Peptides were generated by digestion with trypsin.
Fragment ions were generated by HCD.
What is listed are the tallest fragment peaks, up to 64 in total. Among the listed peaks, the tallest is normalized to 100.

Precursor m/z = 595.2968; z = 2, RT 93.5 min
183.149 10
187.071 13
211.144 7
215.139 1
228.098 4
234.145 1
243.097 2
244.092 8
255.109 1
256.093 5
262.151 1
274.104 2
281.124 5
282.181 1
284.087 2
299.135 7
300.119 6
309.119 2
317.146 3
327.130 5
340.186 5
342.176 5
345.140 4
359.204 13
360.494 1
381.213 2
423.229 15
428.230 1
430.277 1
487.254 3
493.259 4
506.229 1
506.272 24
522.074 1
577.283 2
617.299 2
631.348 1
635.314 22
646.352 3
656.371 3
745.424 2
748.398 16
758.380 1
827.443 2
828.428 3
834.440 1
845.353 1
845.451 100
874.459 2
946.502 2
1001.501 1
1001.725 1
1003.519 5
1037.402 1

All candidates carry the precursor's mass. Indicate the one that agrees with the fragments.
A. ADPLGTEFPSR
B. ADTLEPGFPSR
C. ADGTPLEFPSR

C, that is, ADGTPLEFPSR.

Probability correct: 99%
Fragment annotation:
845.451,y_7
506.272,y_4
635.314,y_5
748.398,y_6
423.229,y_7(2+)
359.204,y_3
187.071,b_2
183.149,internal PL-CO
244.092,b_3
211.144,internal PL
340.186,internal PLE
1003.519,y_9
327.130,b_4-H2O
256.093,internal DGT-H2O
342.176,y_3-NH3
493.259,y_9-H2O(2+)
345.140,b_4
487.254,internal PLEF
828.428,y_7-NH3
317.146,a_4
946.502,y_8
617.299,y_5-H2O
274.104,internal DGT
827.443,y_7-H2O
262.151,y_2